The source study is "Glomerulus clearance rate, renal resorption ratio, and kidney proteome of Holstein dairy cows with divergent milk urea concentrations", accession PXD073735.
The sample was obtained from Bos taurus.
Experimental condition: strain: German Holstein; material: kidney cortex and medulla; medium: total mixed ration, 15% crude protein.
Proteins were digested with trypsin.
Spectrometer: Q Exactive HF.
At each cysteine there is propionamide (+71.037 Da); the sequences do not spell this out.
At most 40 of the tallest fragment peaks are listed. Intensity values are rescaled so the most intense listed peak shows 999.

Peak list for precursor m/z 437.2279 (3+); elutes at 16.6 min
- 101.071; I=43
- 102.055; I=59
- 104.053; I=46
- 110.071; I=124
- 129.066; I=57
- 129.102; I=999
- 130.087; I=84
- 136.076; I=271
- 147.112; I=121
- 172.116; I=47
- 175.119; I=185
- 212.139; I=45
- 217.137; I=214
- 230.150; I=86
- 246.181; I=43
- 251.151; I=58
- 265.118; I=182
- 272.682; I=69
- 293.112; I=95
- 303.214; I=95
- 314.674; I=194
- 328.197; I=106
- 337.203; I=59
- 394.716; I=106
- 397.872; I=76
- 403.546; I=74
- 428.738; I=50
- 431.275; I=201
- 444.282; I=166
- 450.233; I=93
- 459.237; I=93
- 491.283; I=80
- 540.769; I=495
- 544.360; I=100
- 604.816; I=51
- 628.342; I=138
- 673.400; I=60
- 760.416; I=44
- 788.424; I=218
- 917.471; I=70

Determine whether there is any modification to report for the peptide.
No, none to report.

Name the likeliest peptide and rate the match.
TKYEDEIQKR
Reliability: high
Close rivals: -

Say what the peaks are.
101.071 Imm-Q
102.055 Imm-E
136.076 Imm-Y
175.119 y1
212.139 b2-H2O
230.150 b2
265.118 int YE-CO
272.682 y4^2
293.112 int YE
303.214 y2
328.197 y5-H2O^2
337.203 y5^2
394.716 y6^2
403.546 y9^3
431.275 y3
450.233 y7-H2O^2
459.237 y7^2
540.769 y8^2
544.360 y4
604.816 y9^2
673.400 y5
788.424 y6
917.471 y7